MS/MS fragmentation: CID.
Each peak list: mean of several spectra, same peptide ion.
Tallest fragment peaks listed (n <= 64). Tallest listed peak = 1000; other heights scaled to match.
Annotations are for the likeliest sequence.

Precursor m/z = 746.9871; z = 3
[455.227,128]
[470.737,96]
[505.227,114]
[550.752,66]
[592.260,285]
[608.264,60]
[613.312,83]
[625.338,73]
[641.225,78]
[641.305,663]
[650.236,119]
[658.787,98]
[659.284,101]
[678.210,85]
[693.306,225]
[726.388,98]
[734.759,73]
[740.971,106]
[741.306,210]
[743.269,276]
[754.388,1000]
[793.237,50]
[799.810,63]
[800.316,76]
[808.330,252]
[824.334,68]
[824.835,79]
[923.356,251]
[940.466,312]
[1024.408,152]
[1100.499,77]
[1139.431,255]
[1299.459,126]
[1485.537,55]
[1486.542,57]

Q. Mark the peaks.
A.
m/z 505.227: y4
m/z 592.260: y5
m/z 693.306: y6
m/z 808.330: y7
m/z 923.356: y8
m/z 1024.408: y9
m/z 1139.431: y10
m/z 1299.459: y11
m/z 650.236: y11++
m/z 1485.537: y12
m/z 743.269: y12++
m/z 799.810: y13++
m/z 455.227: b4
m/z 641.305: b5
m/z 754.388: b6
m/z 940.466: b7
m/z 470.737: b7++
m/z 1100.499: b8
m/z 550.752: b8++
m/z 608.264: b9++
m/z 658.787: b10++
m/z 824.334: b13++
m/z 641.225: y11-H2O++
m/z 734.759: y12-NH3++
m/z 613.312: a5
m/z 726.388: a6
m/z 740.971: parent-H2O+++
m/z 741.306: parent-NH3+++
m/z 659.284: b10++ iso1
m/z 800.316: y13++ iso1
m/z 824.835: b13++ iso1
m/z 1486.542: y12 iso1

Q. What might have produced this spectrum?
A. RSPNWIWC(cam)DTDDTSTDNR
Confidence: very strong, 99%

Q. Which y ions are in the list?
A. y4, y5, y6, y7, y8, y9, y10, y11, y12 and y13.

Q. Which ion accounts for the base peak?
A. m/z 754.388 = b6; the first 6 residues (RSPNWI), charge 1+.